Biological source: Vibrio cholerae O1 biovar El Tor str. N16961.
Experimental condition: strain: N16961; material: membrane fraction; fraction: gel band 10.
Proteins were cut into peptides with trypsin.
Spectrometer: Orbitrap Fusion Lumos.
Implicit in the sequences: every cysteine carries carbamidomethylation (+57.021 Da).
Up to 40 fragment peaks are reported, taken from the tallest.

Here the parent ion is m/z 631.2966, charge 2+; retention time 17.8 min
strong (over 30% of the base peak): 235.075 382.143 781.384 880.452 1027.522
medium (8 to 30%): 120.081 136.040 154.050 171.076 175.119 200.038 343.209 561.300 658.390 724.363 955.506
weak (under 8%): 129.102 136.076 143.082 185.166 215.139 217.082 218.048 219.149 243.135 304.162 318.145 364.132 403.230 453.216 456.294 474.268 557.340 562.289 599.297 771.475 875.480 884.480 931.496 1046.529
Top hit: SM(+15.99)FVGYSAVER
Estimated probability: 99%
PTMs: oxidation on M2
Chemical formula: C55H84N14O18S
Theoretical neutral mass: 1260.5809 Da
Precursor mass error: -1.8 ppm
Backbone bonds with an ion: 9 of 10
From protein: CinA-like protein (VC_1252, Q9KSK4)
Position in protein: 393-403
Protein's organism: Vibrio cholerae
Measured neutral mass: 1260.579 Da
Fragment assignments: imm. F = 120.081, imm. Y = 136.076, b2-CH4SO = 171.076, y1 = 175.119, b2 = 235.075, y2 = 304.162, b3-CH4SO = 318.145, b3-H2O = 364.132, b3 = 382.143, y3 = 403.230, y4 = 474.268, y5 = 561.300, p-CH4SO^2 = 599.297, y6 = 724.363, y7 = 781.384, y8 = 880.452, y9 = 1027.522